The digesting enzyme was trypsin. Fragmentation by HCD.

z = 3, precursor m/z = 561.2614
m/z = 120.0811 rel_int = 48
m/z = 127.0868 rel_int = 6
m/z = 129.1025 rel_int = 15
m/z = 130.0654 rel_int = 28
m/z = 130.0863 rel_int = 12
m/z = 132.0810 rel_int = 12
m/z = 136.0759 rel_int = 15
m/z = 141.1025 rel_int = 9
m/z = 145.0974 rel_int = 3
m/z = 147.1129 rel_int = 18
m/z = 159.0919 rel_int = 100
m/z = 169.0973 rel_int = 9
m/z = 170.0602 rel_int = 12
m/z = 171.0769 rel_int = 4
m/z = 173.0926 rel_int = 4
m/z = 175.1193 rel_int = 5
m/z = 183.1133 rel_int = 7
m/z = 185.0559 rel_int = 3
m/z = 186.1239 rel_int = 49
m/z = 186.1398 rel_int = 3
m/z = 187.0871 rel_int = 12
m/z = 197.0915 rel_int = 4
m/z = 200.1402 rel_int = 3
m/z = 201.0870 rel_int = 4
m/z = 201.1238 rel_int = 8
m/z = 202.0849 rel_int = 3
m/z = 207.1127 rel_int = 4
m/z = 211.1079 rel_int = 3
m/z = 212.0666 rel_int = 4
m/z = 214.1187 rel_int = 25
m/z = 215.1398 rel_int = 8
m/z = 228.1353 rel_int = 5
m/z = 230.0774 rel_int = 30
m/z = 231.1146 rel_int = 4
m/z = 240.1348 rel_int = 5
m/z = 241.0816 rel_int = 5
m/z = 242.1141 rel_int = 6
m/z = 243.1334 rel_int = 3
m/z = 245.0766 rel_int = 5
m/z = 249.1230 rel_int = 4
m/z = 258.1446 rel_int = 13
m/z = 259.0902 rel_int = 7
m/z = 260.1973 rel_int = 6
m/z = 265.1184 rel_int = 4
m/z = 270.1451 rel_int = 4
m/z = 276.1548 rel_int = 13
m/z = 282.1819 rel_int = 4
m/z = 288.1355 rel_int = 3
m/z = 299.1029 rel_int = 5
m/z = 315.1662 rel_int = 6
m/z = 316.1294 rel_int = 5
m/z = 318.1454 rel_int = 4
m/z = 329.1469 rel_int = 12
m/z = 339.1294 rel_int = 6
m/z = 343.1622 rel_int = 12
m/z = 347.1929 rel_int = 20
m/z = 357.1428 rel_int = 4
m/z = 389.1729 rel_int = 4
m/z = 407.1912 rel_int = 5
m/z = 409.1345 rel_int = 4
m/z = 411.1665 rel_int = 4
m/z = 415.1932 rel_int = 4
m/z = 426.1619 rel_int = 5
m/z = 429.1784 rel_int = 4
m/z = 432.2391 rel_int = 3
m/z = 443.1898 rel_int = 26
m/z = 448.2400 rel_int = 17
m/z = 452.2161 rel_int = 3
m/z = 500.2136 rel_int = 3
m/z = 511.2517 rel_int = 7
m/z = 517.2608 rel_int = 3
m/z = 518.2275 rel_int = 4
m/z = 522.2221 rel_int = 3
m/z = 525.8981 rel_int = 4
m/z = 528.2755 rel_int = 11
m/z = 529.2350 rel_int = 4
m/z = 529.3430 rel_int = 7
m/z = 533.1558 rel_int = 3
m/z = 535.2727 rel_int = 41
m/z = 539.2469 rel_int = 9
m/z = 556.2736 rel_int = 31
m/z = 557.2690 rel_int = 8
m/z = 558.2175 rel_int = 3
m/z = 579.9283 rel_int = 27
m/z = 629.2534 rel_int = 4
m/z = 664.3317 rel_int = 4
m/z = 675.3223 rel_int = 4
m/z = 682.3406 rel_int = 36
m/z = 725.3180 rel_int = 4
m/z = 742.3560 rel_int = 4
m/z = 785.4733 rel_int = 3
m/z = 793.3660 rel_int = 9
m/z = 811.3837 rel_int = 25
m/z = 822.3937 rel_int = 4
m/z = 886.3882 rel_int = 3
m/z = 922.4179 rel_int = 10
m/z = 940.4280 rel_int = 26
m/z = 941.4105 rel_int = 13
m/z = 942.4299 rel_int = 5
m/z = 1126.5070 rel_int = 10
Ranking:
1) NVDNIWEEFSTAEK - 99%
Calculated mass: 1680.7631 Da
Mass error: -0.5 ppm
Bonds covered: 12 of 13
Interpreted peaks: 159.0919: imm(W), 186.1239: a2, 120.0811: imm(F), 535.2727: y5, 682.3406: y6, 556.2736: b5, 230.0774: int DN, 443.1898: b4, 940.4280: y8, 214.1187: b2, 811.3837: y7, 347.1929: y3, 147.1129: y1, 448.2400: y4, 129.1025: y1-H2O, 258.1446: y2-H2O, 276.1548: y2, 130.0863: y1-NH3, 343.1622: int DNI, 329.1469: b3, 528.2755: a5, 922.4179: y8-H2O, 1126.5070: y9, 793.3660: y7-H2O, 539.2469: b5-NH3, 259.0902: int EE, 241.0816: int EE-H2O, 426.1619: b4-NH3, 228.1353: int NI, 316.1294: int WE, 407.1912: int FSTA, 173.0926: int TA, 197.0915: b2-NH3, 415.1932: a4, 664.3317: y6-H2O, 742.3560: b6, 201.0870: int AE, 288.1355: int WE-CO, 145.0974: int TA-CO, 200.1402: int NI-CO, 517.2608: y5-H2O